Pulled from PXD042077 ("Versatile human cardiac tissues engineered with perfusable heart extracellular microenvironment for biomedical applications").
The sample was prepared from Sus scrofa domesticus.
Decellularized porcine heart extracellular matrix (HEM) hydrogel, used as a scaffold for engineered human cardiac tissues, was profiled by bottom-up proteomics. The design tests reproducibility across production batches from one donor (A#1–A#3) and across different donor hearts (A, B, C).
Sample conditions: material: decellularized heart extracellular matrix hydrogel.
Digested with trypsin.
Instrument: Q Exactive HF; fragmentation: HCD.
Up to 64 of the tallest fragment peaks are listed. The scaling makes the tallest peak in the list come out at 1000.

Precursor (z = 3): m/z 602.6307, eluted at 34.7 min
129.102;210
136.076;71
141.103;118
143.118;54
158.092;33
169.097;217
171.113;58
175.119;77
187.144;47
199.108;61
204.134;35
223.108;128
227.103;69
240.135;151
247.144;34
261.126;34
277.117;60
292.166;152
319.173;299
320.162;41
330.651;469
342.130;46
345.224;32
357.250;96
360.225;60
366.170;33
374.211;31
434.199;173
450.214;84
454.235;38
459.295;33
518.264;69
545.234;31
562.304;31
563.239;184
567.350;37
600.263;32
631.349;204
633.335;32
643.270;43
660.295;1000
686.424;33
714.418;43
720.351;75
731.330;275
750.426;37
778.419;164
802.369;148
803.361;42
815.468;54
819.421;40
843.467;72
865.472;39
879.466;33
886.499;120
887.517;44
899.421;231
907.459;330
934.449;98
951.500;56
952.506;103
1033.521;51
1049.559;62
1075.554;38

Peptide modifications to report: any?
Yes: oxidation on M3.

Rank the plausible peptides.
KEM(+15.99)LLFEPAAPEDSGR - 99%

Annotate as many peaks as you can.
141.103 -> int PA-CO | 158.092 -> y1-NH3 | 169.097 -> int PA | 175.119 -> y1 | 199.108 -> int EP-CO | 227.103 -> int EP | 240.135 -> b2-H2O | 261.126 -> int M(+15.99)L | 277.117 -> int FE | 319.173 -> y3 | 330.651 -> y6++ | 342.130 -> int PED | 366.170 -> y7++ | 374.211 -> int M(+15.99)LL | 434.199 -> y4 | 450.214 -> y9++ | 454.235 -> b7++ | 518.264 -> b4 | 545.234 -> y5-H2O | 563.239 -> y5 | 567.350 -> b5-CH4SO | 631.349 -> b5 | 643.270 -> y6-NH3 | 660.295 -> y6 | 714.418 -> b6-CH4SO | 731.330 -> y7 | 750.426 -> a6 | 778.419 -> b6 | 802.369 -> y8 | 843.467 -> b7-CH4SO | 879.466 -> a7 | 899.421 -> y9 | 907.459 -> b7 | 1075.554 -> b9

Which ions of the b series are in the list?
b4, b5, b6, b7 and b9.

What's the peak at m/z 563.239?
That peak, m/z 563.239, is y5: the last 5 residues (EDSGR), charge 1+.

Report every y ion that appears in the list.
y1, y3, y4, y5, y6, y7, y8 and y9.

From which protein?
Basement membrane-specific heparan sulfate proteoglycan core protein (A0A481BCW8), residues 3359 to 3374; the same sequence is also encoded elsewhere (other genes: 12).